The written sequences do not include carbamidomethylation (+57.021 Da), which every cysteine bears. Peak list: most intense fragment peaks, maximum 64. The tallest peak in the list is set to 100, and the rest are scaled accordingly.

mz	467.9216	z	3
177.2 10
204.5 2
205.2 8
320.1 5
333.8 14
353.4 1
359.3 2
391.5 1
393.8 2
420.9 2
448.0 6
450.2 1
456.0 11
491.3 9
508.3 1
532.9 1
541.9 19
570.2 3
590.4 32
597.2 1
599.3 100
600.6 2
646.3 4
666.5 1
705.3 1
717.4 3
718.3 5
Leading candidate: GFDTSLDIHQIR
Estimated confidence: 99%
Modified residues: none
Molecular formula: C61H96N18O20
Monoisotopic mass: 1400.7048 Da
Matched intensity: 83%
Backbone bonds with an ion: 5 of 11
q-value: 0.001
Observed mass: 1400.743 Da
Annotated peaks:
177.2 → a2
205.2 → b2
320.1 → b3
333.8 → y5^2+
448.0 → y7^2+
491.3 → y8^2+
541.9 → y9^2+
590.4 → y10-18^2+
599.3 → y10^2+
718.3 → b7-18

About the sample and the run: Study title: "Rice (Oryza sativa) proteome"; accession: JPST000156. The sample material stems from Oryza sativa. Recorded for this sample: material: undifferentiated cultured cells; extract: tryptic digest; fraction: SCX fraction 5. Proteins were proteolysed with trypsin. Data were collected on LTQ Orbitrap. Fragment m/z values are accurate only to about 0.5.